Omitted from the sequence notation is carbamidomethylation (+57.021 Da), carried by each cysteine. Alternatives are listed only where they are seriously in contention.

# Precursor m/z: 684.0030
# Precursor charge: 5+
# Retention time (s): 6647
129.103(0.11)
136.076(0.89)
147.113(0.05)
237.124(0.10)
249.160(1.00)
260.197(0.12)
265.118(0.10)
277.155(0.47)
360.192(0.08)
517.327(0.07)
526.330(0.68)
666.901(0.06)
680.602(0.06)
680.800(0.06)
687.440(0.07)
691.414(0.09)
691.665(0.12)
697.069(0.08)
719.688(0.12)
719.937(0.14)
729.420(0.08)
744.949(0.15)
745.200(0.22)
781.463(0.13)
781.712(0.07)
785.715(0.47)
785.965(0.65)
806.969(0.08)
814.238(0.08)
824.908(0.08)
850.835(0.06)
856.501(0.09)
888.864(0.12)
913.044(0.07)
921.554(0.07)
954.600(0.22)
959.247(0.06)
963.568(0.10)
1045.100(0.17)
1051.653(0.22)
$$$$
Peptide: YLYTLVITDKEKAEKLKQSLPPGLAVKELK
Estimated probability: 0.90
Modifications: none; Mass error: +1.3 ppm; Matched intensity: 57%; Bonds covered: 9 of 29; Protein: Large ribosomal subunit protein eL38 (RPL38, P63173); Observed mass: 3414.979 Da
Interpreted peaks: 249.160: a2, 136.076: immonium Y, 526.330: y10^2, 277.155: b2, 954.600: y9, 1051.653: y10, 260.197: y2, 129.103: y1-18, 265.118: internal-YT, 237.124: internal-YT-28, 687.440: y6, 921.554: y25^3, 959.247: y26^3, 680.800: p-17^5 13C, 680.602: p-17^5, 850.835: y23^3, 147.113: y1

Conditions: Source species: Homo sapiens. Experimental condition: strain: K562; material: cytoplasmic fraction; extract: total protein; method: nanoLC-MS/MS Q Exactive Plus, data-dependent; fraction: unfractionated. The proteins were cleaved with trypsin. Fragmentation: HCD.